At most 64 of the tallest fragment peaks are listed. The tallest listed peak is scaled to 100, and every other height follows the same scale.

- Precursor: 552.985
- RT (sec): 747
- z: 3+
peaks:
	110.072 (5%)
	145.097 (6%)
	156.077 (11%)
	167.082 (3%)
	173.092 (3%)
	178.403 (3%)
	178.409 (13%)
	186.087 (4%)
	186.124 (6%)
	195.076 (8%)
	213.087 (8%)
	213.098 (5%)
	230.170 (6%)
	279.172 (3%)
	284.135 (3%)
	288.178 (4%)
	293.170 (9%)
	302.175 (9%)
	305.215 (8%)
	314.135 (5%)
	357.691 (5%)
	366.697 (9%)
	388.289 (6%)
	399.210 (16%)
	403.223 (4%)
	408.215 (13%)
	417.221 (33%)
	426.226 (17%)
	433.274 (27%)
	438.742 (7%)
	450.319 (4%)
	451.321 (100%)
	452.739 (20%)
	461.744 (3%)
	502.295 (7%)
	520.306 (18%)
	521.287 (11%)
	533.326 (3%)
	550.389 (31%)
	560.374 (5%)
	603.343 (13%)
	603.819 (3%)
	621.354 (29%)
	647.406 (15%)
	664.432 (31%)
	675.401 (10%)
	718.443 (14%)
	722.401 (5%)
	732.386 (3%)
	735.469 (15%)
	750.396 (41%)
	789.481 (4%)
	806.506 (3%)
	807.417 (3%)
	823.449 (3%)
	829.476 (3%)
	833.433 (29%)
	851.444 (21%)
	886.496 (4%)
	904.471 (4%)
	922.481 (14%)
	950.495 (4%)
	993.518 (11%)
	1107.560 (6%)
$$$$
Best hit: [TMTpro]-QSTETAANVK[TMTpro]
P(correct): 0.99
Other contenders: none found
PTMs: a TMTpro tag on the N-terminus and a TMTpro tag on K10
Chemical formula: C58[13C]14H123N15[15N]4O24
Intensity explained: 62%
Cleavages seen: 9 of 9
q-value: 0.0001
Protein: Transcription initiation factor TFIID subunit 4 (TAF4, O00268)
Measured neutral mass: 1655.933 Da
Labelled peaks: y1 +K[TMTpro] (451.321) | y2 +V (550.389) | y3 +N (664.432) | y4 +A (735.469) | y5 +A (806.506) | b1 +[TMTpro]-Q (433.274) | b2 +S (520.306) | b3 +T (621.354) | b4 +E (750.396) | b5 +T (851.444) | b6 +A (922.481) | b7 +A (993.518) | b8 +N (1107.560) | y3-17 (647.406) | y4-17 (718.443) | y5-17 (789.481) | b2-18 (502.295) | b3-18 (603.343) | b4-18 (732.386) | b5-18 (833.433) | b6-18 (904.471) | a4 (722.401) | a5 (823.449) | internal TA-28 (145.097) | internal TA (173.092) | internal AN (186.087) | whole tag (305.215)

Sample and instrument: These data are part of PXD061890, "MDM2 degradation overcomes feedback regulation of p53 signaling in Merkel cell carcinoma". Sample species: Homo sapiens. Digest: trypsin. Precursors were fragmented using HCD; instrument: Orbitrap Fusion Lumos.